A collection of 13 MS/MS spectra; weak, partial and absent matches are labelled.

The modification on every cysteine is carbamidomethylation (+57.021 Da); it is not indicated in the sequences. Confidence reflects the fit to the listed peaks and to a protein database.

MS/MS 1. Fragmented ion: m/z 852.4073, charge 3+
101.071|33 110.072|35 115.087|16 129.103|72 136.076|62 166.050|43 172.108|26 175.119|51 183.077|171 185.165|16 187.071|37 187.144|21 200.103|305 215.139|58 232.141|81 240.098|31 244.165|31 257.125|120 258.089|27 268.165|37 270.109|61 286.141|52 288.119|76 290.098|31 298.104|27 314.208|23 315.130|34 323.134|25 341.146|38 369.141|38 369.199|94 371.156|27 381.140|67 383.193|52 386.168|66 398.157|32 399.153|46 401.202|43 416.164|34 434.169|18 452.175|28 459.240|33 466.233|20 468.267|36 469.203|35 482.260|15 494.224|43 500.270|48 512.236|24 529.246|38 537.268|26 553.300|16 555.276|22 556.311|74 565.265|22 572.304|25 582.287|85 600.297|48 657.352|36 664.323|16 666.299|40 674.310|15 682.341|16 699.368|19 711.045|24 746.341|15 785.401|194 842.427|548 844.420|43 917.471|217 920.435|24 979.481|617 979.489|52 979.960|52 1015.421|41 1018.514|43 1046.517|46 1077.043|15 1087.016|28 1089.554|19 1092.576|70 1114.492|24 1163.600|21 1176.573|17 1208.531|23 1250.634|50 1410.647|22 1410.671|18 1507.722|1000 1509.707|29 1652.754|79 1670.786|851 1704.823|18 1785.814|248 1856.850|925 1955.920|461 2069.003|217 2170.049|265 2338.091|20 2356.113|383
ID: AQGETLVADYPCSAIHGPGYVHGR, probability 99%
Modifications: only the fixed ones; Calculated mass: 2554.2023 Da; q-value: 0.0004
Peak labels: 101.071: Q immonium, 110.072: H immonium, 136.076: Y immonium, 172.108: a2, 175.119: y1, 183.077: b2-NH3, 187.071: int GE, 187.144: int TL-CO, 200.103: b2, 215.139: int TL, 232.141: y2, 240.098: b3-NH3, 257.125: b3, 258.089: int PC, 270.109: int GET-H2O, 286.141: int VAD, 288.119: int GET, 314.208: int TLV, 315.130: int QGE, 369.141: b4-NH3, 369.199: y3, 386.168: b4, 401.202: int GETL, 468.267: y4, 469.203: b5-H2O, 529.246: int PCSAI, 572.304: a6, 582.287: b6-H2O, 600.297: b6, 666.299: int PCSAIH, 682.341: b7-NH3, 699.368: b7, 785.401: y7, 842.427: y8, 979.489: y9, 1092.576: y10, 1163.600: y11, 1250.634: y12, 1410.671: y13, 1507.722: y14, 1670.786: y15, 1785.814: y16, 1856.850: y17, 1955.920: y18, 2069.003: y19, 2170.049: y20, 2338.091: y22-H2O, 2356.113: y22

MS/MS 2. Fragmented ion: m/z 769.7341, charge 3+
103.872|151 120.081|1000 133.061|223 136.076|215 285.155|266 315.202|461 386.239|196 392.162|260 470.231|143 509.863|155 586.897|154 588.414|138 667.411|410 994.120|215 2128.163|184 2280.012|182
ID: NAFVNVALPFM(ox)AFSDPIAAPAK, probability 60%
Peak labels: 120.081: F immonium, 285.155: int NVA, 315.202: y3, 386.239: y4, 392.162: int PFM(ox), 667.411: y7

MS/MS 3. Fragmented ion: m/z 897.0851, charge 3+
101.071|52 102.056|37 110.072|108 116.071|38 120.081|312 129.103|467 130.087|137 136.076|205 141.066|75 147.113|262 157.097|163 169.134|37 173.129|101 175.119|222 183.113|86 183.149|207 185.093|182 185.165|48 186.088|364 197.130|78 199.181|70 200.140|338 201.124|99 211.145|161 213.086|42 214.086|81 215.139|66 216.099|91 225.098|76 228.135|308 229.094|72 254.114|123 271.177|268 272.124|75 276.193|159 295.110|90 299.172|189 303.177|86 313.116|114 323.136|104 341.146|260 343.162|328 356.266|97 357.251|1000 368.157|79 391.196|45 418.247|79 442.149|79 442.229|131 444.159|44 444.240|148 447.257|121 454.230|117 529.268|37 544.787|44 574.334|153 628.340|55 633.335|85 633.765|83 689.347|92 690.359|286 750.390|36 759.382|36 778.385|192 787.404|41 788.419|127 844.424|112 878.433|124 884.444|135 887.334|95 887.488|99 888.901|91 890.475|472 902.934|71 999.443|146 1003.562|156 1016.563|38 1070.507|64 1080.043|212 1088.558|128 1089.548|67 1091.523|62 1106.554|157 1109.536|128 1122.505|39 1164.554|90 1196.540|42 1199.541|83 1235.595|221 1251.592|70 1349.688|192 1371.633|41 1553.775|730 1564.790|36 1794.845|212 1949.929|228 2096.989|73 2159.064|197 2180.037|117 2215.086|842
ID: QVYLGTEDSPDLTAEADGEWHSIR, probability 90%
Modifications: none; Calculated mass: 2688.2304 Da; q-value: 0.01
Peak labels: 101.071: a1, 102.056: E immonium, 110.072: H immonium, 136.076: Y immonium, 175.119: y1, 200.140: a2, 228.135: b2, 271.177: y2-NH3, 391.196: b3, 884.444: y7, 1070.507: y9, 1199.541: y10, 1371.633: y12

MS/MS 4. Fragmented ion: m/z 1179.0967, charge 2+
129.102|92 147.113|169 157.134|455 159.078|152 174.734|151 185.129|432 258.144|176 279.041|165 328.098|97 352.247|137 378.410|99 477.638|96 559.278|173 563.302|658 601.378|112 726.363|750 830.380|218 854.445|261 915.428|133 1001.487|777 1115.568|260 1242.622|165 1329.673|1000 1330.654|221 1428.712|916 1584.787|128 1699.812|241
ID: ALASSEVDGVVSQLFQYSLSEK, probability 90%
Modifications: none; Calculated mass: 2356.1798 Da; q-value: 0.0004
Peak labels: 129.102: y1-H2O, 147.113: y1, 157.134: a2, 185.129: b2, 258.144: y2-H2O, 559.278: b6, 563.302: y5, 726.363: y6, 830.380: b9, 1001.487: y8, 1115.568: b12, 1242.622: y10, 1329.673: y11, 1428.712: y12

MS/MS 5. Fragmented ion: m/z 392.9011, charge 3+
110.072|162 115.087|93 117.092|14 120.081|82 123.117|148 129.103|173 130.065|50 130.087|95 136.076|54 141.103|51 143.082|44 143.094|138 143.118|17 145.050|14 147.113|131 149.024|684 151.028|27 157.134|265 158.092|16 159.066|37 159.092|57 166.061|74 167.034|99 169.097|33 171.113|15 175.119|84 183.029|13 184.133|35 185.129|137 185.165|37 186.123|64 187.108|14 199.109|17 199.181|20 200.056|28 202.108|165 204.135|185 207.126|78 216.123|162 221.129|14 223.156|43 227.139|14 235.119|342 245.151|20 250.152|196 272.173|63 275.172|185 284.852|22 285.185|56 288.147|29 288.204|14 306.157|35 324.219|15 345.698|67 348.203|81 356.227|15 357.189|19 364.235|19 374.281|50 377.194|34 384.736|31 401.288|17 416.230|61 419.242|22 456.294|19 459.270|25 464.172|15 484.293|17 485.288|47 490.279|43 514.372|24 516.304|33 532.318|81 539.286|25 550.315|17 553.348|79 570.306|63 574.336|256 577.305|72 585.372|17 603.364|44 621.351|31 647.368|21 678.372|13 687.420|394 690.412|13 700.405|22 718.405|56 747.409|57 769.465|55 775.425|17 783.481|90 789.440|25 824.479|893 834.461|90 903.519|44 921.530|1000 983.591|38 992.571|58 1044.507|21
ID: LAAPHLLWAGK, probability 99%
Modifications: none; Calculated mass: 1175.6815 Da; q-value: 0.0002
Peak labels: 110.072: H immonium, 115.087: int AA-CO, 129.103: y1-H2O, 130.087: y1-NH3, 141.103: int AP-CO, 143.082: int AA, 147.113: y1, 157.134: a2, 159.092: W immonium, 169.097: int AP, 185.129: b2, 186.123: y2-H2O, 187.108: y2-NH3, 204.135: y2, 207.126: int PH-CO, 235.119: int PH, 275.172: y3, 306.157: int APH, 348.203: int PHL, 364.235: int HLL, 377.194: int AAPH, 419.242: int APHL, 484.293: int LLWA, 490.279: b5, 550.315: int HLLW, 574.336: y5, 603.364: b6, 647.368: int PHLLW, 687.420: y6, 718.405: int PHLLWA, 824.479: y7, 921.530: y8, 992.571: y9

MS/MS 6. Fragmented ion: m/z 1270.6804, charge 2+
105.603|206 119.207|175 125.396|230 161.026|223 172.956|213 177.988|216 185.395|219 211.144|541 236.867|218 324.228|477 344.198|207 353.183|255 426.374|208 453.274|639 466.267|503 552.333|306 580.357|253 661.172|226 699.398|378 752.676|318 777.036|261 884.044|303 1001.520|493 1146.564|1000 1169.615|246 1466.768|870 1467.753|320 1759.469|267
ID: VFPLIEVFEPISPAPIELDEGTK, probability 60%
Peak labels: 324.228: int PLI, 344.198: b3, 353.183: int SPAP, 453.274: int PLIE, 466.267: int PISPA, 699.398: b6, 1001.520: y9, 1169.615: y11, 1466.768: y14

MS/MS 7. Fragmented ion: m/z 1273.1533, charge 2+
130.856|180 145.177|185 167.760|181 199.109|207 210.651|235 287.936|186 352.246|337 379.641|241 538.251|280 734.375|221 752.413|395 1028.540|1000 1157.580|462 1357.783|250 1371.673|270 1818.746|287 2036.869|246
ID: (pyro)-QVEPTPVVEVIDVEPDTLQDAIR, probability 60%
Peak labels: 199.109: int PT, 538.251: b5, 734.375: b7, 1028.540: y9, 1157.580: y10, 1371.673: y12

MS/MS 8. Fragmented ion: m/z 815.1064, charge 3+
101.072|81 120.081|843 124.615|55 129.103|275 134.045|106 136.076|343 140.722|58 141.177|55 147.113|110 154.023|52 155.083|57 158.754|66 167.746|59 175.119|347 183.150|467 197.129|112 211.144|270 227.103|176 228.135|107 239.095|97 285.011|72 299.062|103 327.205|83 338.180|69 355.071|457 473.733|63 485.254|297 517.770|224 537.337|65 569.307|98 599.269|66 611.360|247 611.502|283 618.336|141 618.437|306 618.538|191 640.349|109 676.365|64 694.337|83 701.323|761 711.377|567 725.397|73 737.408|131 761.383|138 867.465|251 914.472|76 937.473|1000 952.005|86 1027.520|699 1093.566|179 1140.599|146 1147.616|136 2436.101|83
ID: GVPPQFVAAPEPIINVITDFYR, probability 90%
Modifications: none; Calculated mass: 2442.2947 Da; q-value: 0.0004
Peak labels: 101.072: Q immonium, 120.081: F immonium, 129.103: a2, 136.076: Y immonium, 175.119: y1, 327.205: int INV, 338.180: y2, 485.254: y3, 537.337: int PIINV, 569.307: int PPQFV, 618.336: y10-H2O²⁺, 640.349: int PPQFVA, 701.323: y5, 725.397: b7, 867.465: b9, 1027.520: y8, 1093.566: b11, 1140.599: y9

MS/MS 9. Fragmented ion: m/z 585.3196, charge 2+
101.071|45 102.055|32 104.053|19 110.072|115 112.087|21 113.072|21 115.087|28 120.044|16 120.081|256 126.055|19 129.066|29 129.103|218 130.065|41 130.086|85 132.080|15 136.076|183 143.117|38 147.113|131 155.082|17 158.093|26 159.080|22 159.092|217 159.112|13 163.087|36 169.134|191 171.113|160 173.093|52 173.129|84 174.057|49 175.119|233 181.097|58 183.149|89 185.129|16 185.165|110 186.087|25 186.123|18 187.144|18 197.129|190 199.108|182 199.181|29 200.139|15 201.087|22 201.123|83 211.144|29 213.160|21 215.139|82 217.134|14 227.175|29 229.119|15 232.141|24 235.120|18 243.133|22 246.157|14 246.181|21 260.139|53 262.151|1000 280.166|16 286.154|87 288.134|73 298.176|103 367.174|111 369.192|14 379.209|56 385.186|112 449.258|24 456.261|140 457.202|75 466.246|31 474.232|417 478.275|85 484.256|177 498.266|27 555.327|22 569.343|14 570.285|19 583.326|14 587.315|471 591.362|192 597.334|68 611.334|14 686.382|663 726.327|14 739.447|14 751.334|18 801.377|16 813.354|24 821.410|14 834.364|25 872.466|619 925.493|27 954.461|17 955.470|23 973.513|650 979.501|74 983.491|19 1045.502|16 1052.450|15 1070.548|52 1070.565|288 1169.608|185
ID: VPTWVLPDSR, probability 99%
Modifications: none; Calculated mass: 1168.6241 Da; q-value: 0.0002
Peak labels: 112.087: R-NH3 immonium, 158.093: y1-NH3, 159.092: W immonium, 169.134: a2, 171.113: int PT-CO, 175.119: y1, 181.097: int PT-H2O, 183.149: int LP-CO, 185.165: int VL-CO, 197.129: b2, 199.108: int PT, 211.144: int LP, 213.160: int VL, 260.139: int TW-CO, 262.151: y2, 280.166: b3-H2O, 286.154: int WV, 288.134: int TW, 298.176: b3, 385.186: int PTW, 456.261: a4, 457.202: y4-NH3, 466.246: b4-H2O, 474.232: y4, 484.256: b4, 555.327: a5, 570.285: y5-NH3, 583.326: b5, 587.315: y5, 686.382: y6, 872.466: y7, 973.513: y8, 1070.565: y9

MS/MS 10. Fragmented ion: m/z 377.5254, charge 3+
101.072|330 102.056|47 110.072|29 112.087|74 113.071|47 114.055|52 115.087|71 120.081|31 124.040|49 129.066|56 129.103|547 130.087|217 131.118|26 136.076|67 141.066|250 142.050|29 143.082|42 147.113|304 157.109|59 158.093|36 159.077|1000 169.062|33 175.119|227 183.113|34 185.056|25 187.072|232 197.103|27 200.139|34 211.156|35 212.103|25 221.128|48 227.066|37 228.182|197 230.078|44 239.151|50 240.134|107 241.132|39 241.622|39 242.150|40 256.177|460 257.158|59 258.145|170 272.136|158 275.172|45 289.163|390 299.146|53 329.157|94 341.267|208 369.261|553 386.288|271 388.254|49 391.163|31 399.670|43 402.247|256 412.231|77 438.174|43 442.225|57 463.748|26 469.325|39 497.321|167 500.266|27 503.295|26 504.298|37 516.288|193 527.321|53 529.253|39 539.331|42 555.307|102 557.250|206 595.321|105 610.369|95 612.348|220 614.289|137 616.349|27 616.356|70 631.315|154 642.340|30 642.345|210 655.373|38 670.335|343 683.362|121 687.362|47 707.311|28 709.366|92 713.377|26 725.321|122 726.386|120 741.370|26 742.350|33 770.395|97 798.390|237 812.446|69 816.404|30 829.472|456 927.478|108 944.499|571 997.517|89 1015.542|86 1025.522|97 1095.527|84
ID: DADGRPMLQK, probability 99%
Modifications: none; Calculated mass: 1129.5550 Da; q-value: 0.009
Peak labels: 101.072: Q immonium, 112.087: R-NH3 immonium, 129.103: y1-H2O, 130.087: y1-NH3, 147.113: y1, 159.077: a2, 169.062: b2-H2O, 187.072: b2, 258.145: y2-NH3, 275.172: y2, 329.157: int DGR, 388.254: y3, 442.225: int GRPM, 463.748: y8-H2O²⁺, 616.349: y5, 812.446: y7-NH3, 829.472: y7, 927.478: y8-NH3, 944.499: y8, 997.517: y9-H2O, 1015.542: y9

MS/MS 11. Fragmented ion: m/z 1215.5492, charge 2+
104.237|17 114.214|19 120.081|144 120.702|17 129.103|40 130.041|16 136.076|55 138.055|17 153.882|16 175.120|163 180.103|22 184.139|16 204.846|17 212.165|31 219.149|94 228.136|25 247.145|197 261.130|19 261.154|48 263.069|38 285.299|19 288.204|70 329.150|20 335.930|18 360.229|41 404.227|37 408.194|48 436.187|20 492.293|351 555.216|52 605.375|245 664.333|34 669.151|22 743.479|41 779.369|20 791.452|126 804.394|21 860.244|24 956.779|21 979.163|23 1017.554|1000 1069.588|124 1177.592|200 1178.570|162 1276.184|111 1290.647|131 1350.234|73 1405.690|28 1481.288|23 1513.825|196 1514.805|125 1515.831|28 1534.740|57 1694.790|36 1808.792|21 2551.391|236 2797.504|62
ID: VFIM(ox)DNCEDLCPEWLGFLR, probability 99%
Modifications: oxidation on M4; Calculated mass: 2429.0854 Da; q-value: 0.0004
Peak labels: 120.081: F immonium, 175.120: y1, 219.149: a2, 247.145: b2, 261.130: int IM(ox), 263.069: int M(ox)D, 288.204: y2, 360.229: b3, 408.194: int FIM(ox), 492.293: y4, 605.375: y5, 791.452: y6, 1017.554: y8, 1177.592: y9, 1290.647: y10, 1405.690: y11, 1534.740: y12, 1694.790: y13, 1808.792: y14

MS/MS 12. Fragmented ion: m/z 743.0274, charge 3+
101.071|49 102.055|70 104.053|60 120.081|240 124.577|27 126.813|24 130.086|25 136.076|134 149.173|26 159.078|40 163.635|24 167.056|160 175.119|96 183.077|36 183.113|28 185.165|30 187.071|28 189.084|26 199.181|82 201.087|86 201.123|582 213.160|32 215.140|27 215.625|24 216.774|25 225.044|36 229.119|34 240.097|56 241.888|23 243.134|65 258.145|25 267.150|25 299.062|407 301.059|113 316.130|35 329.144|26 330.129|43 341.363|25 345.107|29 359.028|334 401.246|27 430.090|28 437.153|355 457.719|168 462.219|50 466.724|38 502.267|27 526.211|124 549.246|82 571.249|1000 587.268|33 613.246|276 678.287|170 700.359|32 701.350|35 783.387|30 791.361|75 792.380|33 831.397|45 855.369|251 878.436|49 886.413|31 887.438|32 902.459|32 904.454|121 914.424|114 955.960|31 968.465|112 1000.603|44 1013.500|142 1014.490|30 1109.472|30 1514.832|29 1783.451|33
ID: DIPDSSSLLMTVLLESGM(ox)M(ox)R, probability 90%
Modifications: oxidation on M18 and oxidation on M19; Calculated mass: 2226.0582 Da; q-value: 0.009
Peak labels: 102.055: E immonium, 104.053: M immonium, 175.119: y1, 201.123: a2, 229.119: b2, 526.211: y4, 549.246: y5-CH4SO, 587.268: int PDSSSL, 613.246: y5, 678.287: y6-CH4SO, 855.369: y7, 904.454: y8-CH4SO, 968.465: y8

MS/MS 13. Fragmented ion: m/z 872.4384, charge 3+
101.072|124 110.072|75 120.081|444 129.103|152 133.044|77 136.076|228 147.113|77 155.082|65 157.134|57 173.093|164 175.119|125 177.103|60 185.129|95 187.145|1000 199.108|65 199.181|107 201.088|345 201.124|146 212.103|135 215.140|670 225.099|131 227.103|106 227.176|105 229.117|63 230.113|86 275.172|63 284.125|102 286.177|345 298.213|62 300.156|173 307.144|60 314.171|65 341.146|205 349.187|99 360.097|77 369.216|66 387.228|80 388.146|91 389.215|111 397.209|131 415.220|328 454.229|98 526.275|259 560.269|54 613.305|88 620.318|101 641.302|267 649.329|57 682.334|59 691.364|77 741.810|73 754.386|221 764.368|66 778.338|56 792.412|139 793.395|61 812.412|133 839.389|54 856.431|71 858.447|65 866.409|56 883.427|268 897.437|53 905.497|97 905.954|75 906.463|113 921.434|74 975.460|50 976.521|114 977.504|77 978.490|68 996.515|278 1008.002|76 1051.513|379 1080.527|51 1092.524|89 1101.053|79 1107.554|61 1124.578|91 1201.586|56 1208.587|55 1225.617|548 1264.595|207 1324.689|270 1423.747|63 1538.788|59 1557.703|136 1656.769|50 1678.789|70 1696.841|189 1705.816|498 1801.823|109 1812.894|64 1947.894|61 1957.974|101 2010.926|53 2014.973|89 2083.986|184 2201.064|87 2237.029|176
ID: TLAEVSGFNGTDVVTQLEIDHNAGK, probability 99%
Modifications: none; Calculated mass: 2614.2875 Da; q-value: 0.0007
Peak labels: 101.072: Q immonium, 110.072: H immonium, 120.081: F immonium, 129.103: y1-H2O, 147.113: y1, 157.134: int LA-CO, 173.093: int AE-CO, 185.129: int LA, 187.145: a2, 201.088: int AE, 201.124: int VT, 212.103: int TQ-H2O, 215.140: b2, 229.117: int EV, 230.113: int TQ, 275.172: y3, 286.177: b3, 300.156: int AEV, 314.171: int LAE, 387.228: a4, 388.146: int NGTD, 389.215: y4, 397.209: b4-H2O, 415.220: b4, 526.275: y5, 641.302: y6, 754.386: y7, 866.409: y8-NH3, 883.427: y8, 897.437: y17-NH3²⁺, 905.954: y17²⁺, 906.463: y17²⁺ 13C, 996.515: y9, 1008.002: y19²⁺, 1051.513: y20²⁺, 1092.524: y21-NH3²⁺, 1101.053: y21²⁺, 1107.554: y10-NH3, 1124.578: y10, 1208.587: y11-NH3, 1225.617: y11, 1324.689: y12, 1423.747: y13, 1538.788: y14, 1696.841: y16, 1957.974: y18, 2014.973: y19

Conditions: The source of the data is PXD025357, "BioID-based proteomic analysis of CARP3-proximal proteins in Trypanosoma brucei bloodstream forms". Species: Trypanosoma brucei. The proteins underwent trypsin digestion. Analysis was carried out on Q Exactive. Where isotope peaks gave a fragment's charge, it was converted to its singly charged m/z.